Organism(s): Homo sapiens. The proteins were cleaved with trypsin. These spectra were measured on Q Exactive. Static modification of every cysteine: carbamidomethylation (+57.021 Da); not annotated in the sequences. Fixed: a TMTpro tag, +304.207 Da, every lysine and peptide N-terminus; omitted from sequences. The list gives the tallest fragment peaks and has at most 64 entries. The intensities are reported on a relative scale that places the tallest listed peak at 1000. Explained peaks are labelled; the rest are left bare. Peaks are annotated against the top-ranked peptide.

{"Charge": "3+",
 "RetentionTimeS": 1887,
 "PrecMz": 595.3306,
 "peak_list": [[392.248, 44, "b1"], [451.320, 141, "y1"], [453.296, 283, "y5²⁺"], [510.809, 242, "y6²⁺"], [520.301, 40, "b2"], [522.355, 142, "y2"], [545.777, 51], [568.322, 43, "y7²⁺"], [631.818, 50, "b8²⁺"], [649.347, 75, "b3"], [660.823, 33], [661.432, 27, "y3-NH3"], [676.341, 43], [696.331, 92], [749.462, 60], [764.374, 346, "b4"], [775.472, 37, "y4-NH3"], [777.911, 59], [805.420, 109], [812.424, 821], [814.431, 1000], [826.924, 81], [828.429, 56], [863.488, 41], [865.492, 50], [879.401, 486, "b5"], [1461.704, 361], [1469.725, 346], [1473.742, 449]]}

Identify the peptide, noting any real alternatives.
- SQEDDLNRAK [99%]

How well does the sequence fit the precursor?
Compared with the calculated m/z (595.3313), the error amounts to -1.2 ppm.

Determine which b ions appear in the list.
b1, b2, b3, b4, b5 and b8.

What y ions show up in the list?
y1, y2, y5, y6 and y7.

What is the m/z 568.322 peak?
m/z 568.322 represents y7²⁺, namely the last 7 residues (DDLNRAK), charge 2+.